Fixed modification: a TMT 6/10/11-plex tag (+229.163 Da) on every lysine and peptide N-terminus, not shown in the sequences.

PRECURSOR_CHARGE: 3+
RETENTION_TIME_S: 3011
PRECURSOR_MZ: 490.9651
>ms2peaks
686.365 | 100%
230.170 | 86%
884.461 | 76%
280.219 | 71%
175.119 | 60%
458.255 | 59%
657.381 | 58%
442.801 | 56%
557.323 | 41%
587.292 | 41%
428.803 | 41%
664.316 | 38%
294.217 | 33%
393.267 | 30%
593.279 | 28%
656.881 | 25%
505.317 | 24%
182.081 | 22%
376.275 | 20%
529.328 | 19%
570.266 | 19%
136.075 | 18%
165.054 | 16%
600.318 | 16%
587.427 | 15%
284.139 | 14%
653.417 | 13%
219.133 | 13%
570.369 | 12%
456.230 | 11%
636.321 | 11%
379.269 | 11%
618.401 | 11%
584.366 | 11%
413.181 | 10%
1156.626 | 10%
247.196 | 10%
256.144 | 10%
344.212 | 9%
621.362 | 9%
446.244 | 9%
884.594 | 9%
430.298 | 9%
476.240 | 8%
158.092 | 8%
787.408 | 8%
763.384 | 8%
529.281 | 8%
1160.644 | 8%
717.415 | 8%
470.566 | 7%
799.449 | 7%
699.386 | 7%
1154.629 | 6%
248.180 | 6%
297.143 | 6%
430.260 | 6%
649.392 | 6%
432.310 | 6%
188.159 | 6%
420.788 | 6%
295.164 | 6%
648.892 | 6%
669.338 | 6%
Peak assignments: [(158.092, "y1-NH3"), (175.119, "y1"), (230.170, "cleaved tag"), (294.217, "b1++"), (393.267, "b3++"), (413.181, "int. PWE"), (442.801, "b4++"), (570.266, "y4-NH3"), (584.366, "b6++"), (587.292, "y4"), (587.427, "b1"), (648.892, "b7++"), (649.392, "b7++ isotope"), (669.338, "y5-NH3"), (686.365, "y5"), (787.408, "y6"), (884.461, "y7"), (884.594, "b4")]
Sequence: KPTVPWER
Chance of being right: 0.99
Mods: only the fixed ones
Chemical formula: C63[13C]8H113N15[15N]2O16
Precursor mass error: -1.7 ppm
Share of listed intensity explained: 43%
Bonds covered: 6 of 7
Species: Drosophila melanogaster
Observed mass: 1469.873 Da

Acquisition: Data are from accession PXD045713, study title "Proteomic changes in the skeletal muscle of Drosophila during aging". Derived from Drosophila melanogaster. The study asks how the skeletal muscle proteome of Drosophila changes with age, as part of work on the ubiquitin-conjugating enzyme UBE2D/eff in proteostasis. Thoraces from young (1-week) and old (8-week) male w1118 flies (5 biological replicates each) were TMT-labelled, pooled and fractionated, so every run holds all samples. Conditions of this sample: run type: fraction series; strain: w1118; material: thorax (skeletal muscle), male; mixed conditions: age 1 week and 8 weeks; fraction: 5. Digestion was done with trypsin. The spectra come from Orbitrap Fusion, and fragmentation was by HCD.